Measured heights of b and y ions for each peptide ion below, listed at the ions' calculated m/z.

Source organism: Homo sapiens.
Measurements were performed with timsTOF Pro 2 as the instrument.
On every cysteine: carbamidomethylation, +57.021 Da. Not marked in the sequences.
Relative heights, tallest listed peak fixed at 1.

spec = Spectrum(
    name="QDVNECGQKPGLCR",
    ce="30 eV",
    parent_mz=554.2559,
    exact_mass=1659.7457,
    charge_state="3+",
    masses=np.array([365.7051, 429.7343, 448.2337, 458.2451, 505.2551, 538.2604, 602.3079, 602.7817, 659.8032, 709.3374, 730.4028, 766.8508, 803.2988, 915.4829, 1075.5135, 1204.5562, 1318.5991]),
    heights=np.array([0.46, 0.43, 0.16, 0.31, 0.34, 1.00, 0.94, 0.38, 0.85, 0.47, 0.28, 0.57, 0.16, 0.23, 0.27, 0.25, 0.06]),
    annotation=["y6++", "y7++", "y3+", "y8++", "y4+", "y9++", "y5+", "y10++", "y11++", "y12++", "y6+", "y13++", "b7+", "y8+", "y9+", "y10+", "y11+"]
)

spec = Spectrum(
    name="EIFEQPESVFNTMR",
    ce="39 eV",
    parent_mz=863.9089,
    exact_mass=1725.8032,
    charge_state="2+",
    masses=np.array([519.2449, 521.2501, 647.3035, 668.3185, 744.3563, 767.3868, 854.4189, 983.4615, 1080.5143, 1208.5729, 1337.6155]),
    heights=np.array([0.78, 0.13, 0.75, 0.63, 0.25, 1.00, 0.82, 0.57, 0.79, 0.37, 0.68]),
    annotation=["b4+", "y4+", "b5+", "y5+", "b6+", "y6+", "y7+", "y8+", "y9+", "y10+", "y11+"]
)

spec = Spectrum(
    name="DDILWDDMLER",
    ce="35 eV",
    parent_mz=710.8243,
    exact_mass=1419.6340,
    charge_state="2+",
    masses=np.array([344.1452, 457.2293, 548.2861, 663.3130, 778.3400, 964.4193, 1077.5034]),
    heights=np.array([0.92, 0.62, 0.58, 0.87, 0.75, 1.00, 0.49]),
    annotation=["b3+", "b4+", "y4+", "y5+", "y6+", "y7+", "y8+"]
)

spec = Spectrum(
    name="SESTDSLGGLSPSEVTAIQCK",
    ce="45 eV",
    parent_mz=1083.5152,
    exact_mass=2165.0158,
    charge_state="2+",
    masses=np.array([435.2020, 520.1885, 548.2861, 607.2206, 619.3232, 720.3046, 720.3709, 777.3261, 819.4393, 834.3476, 947.4316, 1034.4636, 1132.5667, 1219.5988, 1332.6827, 1446.7257]),
    heights=np.array([0.92, 0.67, 0.55, 0.23, 0.51, 0.48, 0.63, 0.78, 1.00, 0.55, 0.49, 0.39, 0.28, 0.68, 0.63, 0.31]),
    annotation=["y3+", "b5+", "y4+", "b6+", "y5+", "b7+", "y6+", "b8+", "y7+", "b9+", "b10+", "b11+", "y10+", "y11+", "y12+", "y14+"]
)

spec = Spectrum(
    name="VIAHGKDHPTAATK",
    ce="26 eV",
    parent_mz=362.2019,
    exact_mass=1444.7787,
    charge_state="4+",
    masses=np.array([248.1605, 294.6712, 363.2007, 390.2347, 420.7141, 421.2558, 478.2591, 491.2824, 513.2723, 581.8018, 588.3351, 599.8200, 606.3722, 617.3204, 725.3940, 840.4210, 1025.5375]),
    heights=np.array([0.69, 1.00, 0.61, 0.62, 0.68, 0.49, 0.65, 0.73, 0.74, 0.71, 0.53, 0.09, 0.19, 0.48, 0.31, 0.09, 0.50]),
    annotation=["y2+", "y6++", "y7++", "y4+", "y8++", "b4+", "b9++", "y5+", "y10++", "y11++", "y6+", "b12++", "b6+", "y12++", "y7+", "y8+", "y10+"]
)

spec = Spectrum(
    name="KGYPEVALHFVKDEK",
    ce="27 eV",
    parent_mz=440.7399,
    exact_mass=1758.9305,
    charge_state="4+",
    masses=np.array([276.1554, 349.1870, 391.1823, 446.2398, 451.7402, 508.2822, 519.2773, 543.8007, 575.2824, 593.3350, 618.3457, 657.8563, 706.3826, 765.4141, 902.4730]),
    heights=np.array([0.55, 0.77, 0.66, 0.40, 0.92, 0.62, 0.47, 0.20, 0.62, 0.95, 0.52, 0.78, 0.26, 1.00, 0.25]),
    annotation=["y2+", "b3+", "y3+", "b4+", "y7++", "y8++", "y4+", "y9++", "b5+", "y10++", "y5+", "y11++", "y12++", "y6+", "y7+"]
)

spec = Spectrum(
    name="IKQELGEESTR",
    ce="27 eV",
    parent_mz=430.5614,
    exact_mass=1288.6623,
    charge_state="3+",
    masses=np.array([335.2001, 363.1987, 370.2449, 492.2412, 499.2875, 558.2826, 621.2839, 669.3930, 678.3053, 791.3893, 920.4319, 1048.4906]),
    heights=np.array([0.60, 1.00, 0.60, 0.70, 0.71, 0.63, 0.59, 0.56, 0.38, 0.53, 0.52, 0.35]),
    annotation=["b6++", "y3+", "b3+", "y4+", "b4+", "b10++", "y5+", "b6+", "y6+", "y7+", "y8+", "y9+"]
)

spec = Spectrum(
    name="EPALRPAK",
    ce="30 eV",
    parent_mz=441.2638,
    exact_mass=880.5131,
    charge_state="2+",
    masses=np.array([298.1397, 315.2027, 411.2238, 471.3038, 567.3250, 584.3879, 752.4777]),
    heights=np.array([0.33, 0.16, 0.11, 1.00, 0.17, 0.56, 0.10]),
    annotation=["b3+", "y3+", "b4+", "y4+", "b5+", "y5+", "y7+"]
)

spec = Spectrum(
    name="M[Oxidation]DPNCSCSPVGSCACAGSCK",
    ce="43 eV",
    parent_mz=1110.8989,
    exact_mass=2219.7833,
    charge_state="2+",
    masses=np.array([394.1755, 451.1969, 522.2341, 634.1960, 682.2647, 721.2280, 753.3018, 881.2586, 913.3325, 1057.3860, 1253.5072, 1340.5392]),
    heights=np.array([1.00, 0.82, 0.94, 0.94, 0.57, 0.58, 0.64, 0.68, 0.46, 0.51, 0.44, 0.58]),
    annotation=["y3+", "y4+", "y5+", "b5+", "y6+", "b6+", "y7+", "b7+", "y8+", "y10+", "y12+", "y13+"]
)

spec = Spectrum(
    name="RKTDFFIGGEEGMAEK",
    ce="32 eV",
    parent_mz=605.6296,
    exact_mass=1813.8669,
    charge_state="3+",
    masses=np.array([478.2330, 483.2638, 501.2780, 584.2712, 793.3397, 795.4148, 850.3611, 907.3826, 1020.4666]),
    heights=np.array([0.65, 0.67, 0.35, 1.00, 0.45, 0.31, 0.90, 0.54, 0.32]),
    annotation=["y4+", "b8++", "b4+", "y11++", "y7+", "b6+", "y8+", "y9+", "y10+"]
)

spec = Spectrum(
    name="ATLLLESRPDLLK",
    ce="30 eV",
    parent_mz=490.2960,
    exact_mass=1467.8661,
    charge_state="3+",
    masses=np.array([260.1969, 491.2900, 535.8138, 585.3607, 592.3559, 648.8979, 699.4218, 741.4617, 828.4938, 957.5364, 1070.6205]),
    heights=np.array([1.00, 0.74, 0.72, 0.50, 0.22, 0.91, 0.48, 0.43, 0.30, 0.48, 0.14]),
    annotation=["y2+", "b9++", "y9++", "y5+", "y10++", "y11++", "y12++", "y6+", "y7+", "y8+", "y9+"]
)

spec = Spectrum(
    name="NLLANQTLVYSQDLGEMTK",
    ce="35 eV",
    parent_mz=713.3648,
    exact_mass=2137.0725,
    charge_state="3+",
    masses=np.array([228.1343, 248.1605, 341.2183, 379.2010, 397.1917, 508.2436, 565.2650, 654.3569, 678.3491, 755.4046, 793.3760, 868.4887, 921.4346, 955.9800, 967.5571, 1008.4666, 1171.5299, 1484.7301]),
    heights=np.array([0.73, 0.56, 0.63, 1.00, 0.42, 0.32, 0.56, 0.49, 0.58, 0.34, 0.32, 0.83, 0.41, 0.39, 0.52, 0.41, 0.45, 0.30]),
    annotation=["b2+", "y2+", "b3+", "y3+", "y7++", "y4+", "y5+", "b6+", "y6+", "b7+", "y7+", "b8+", "y8+", "y17++", "b9+", "y9+", "y10+", "y13+"]
)

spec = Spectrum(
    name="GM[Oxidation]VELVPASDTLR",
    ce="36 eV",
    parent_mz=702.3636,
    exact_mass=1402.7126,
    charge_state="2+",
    masses=np.array([304.1326, 389.2507, 546.2592, 591.3097, 645.3276, 662.3468, 742.3804, 759.3995, 813.4175, 858.4680, 971.5520, 1100.5946, 1199.6631]),
    heights=np.array([0.77, 0.12, 0.71, 0.50, 0.49, 0.93, 0.66, 1.00, 0.37, 0.44, 0.33, 0.52, 0.45]),
    annotation=["b3+", "y3+", "b5+", "y5+", "b6+", "y6+", "b7+", "y7+", "b8+", "y8+", "y9+", "y10+", "y11+"]
)